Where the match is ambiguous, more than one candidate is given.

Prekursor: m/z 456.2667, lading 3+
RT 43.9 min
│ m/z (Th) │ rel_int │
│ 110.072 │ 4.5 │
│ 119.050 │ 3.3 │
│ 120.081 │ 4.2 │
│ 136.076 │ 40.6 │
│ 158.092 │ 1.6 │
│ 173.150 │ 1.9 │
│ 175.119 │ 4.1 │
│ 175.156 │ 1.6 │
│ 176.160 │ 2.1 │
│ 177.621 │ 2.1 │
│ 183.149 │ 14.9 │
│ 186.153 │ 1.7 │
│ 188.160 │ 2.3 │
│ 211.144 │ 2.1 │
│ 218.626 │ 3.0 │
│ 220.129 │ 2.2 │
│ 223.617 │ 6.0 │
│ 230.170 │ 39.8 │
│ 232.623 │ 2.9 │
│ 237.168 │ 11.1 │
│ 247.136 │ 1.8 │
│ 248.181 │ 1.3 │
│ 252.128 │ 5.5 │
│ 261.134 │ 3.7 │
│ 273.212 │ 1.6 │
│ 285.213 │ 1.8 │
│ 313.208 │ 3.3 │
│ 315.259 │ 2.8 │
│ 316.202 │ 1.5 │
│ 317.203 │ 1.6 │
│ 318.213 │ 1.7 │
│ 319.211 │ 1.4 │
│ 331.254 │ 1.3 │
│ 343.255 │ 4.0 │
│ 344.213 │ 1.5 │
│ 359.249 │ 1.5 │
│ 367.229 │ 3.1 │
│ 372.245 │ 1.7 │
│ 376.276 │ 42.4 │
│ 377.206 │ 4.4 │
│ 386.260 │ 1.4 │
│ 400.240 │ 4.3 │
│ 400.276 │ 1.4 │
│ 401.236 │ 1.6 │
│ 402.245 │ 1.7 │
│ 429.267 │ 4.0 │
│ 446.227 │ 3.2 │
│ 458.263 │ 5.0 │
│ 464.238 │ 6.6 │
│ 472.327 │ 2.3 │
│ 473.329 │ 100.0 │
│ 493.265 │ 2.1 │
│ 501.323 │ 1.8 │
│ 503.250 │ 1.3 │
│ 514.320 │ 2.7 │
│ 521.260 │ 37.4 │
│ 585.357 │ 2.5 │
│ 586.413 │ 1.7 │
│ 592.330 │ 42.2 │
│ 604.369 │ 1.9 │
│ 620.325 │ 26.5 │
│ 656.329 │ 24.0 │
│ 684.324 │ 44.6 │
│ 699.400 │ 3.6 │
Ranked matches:
* [TMT6plex]-M[Oxidation]SGYPLPK[TMT6plex] (very strong)
PTMs: a TMT 6/10/11-plex tag on the N-terminus, oxidation on M1 and a TMT 6/10/11-plex tag on K8 | Molecular formula: C57[13C]8H105N11[15N]2O16S | Monoisotopic mass: 1365.7732 Da | Intensity explained: 72% | Bond coverage: 7 of 7 | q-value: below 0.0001 | Observed mass: 1365.778 Da | Order not shown by the fragments: none
Peak annotations: y1 (376.276) | y2 (473.329) | y2^2 (237.168) | y3 (586.413) | b1 (377.206) | b2 (464.238) | b3 (521.260) | b4 (684.324) | y1-NH3 (359.249) | b2-CH4SO (400.240) | b2-H2O (446.227) | b3-H2O (503.250) | b4-CH4SO (620.325) | a3 (493.265) | a4 (656.329) | int(PL-CO) (183.149) | int(PL) (211.144) | immonium Y (136.076) | intact tag (230.170)

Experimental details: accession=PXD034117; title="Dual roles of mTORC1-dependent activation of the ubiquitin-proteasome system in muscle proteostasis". The sample was sourced from Mus musculus. The peptides come from proteins digested with trypsin. The instrument used was Q Exactive HF.